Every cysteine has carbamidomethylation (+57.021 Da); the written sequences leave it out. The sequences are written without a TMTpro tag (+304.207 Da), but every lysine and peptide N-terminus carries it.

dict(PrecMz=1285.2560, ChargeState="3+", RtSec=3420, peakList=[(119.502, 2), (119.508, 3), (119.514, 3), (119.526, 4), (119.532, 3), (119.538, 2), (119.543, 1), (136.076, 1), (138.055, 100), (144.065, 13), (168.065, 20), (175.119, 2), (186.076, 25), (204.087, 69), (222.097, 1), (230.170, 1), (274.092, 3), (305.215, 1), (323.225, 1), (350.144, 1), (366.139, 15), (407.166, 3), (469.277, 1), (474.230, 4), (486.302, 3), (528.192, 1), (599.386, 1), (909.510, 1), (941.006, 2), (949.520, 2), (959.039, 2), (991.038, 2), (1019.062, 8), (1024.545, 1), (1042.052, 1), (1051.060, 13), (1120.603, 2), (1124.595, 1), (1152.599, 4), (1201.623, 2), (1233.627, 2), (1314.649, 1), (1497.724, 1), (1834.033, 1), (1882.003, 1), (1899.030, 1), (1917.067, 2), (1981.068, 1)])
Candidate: M[Oxidation]IENGSLSFLPTLR plus an N-glycan near 1956 Da; its composition is open
Confidence in the match: probable
Other possibilities: none
Measured neutral mass: 3852.746 Da
Explained peaks:
y1+ +R 175.119
y4+ +PTL 486.302
y5+ +L 599.386
b8+ 1152.599
y4-NH3+ 469.277
a8+ 1124.595
HexNAc fragment 138.055
HexNAc fragment 144.065
HexNAc-2H2O 168.065
HexNAc-H2O 186.076
HexNAc 204.087
HexHexNAc 366.139
Hex2HexNAc 528.192
Y0++ 949.520
Y1++ 1051.060
Y3++ 1233.627
Y4++ 1314.649
tag ion 305.215

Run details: Sample species: Homo sapiens. Sample conditions: material: aortic valve leaflet; extract: guanidine HCl extract, glycopeptide enriched (HILIC-Z); multiplexed groups: control valve, noncalcified and calcified regions of diseased valve, pooled reference. Proteolysis was carried out with trypsin. For these measurements the instrument was Orbitrap Ascend and fragmentation was done by HCD.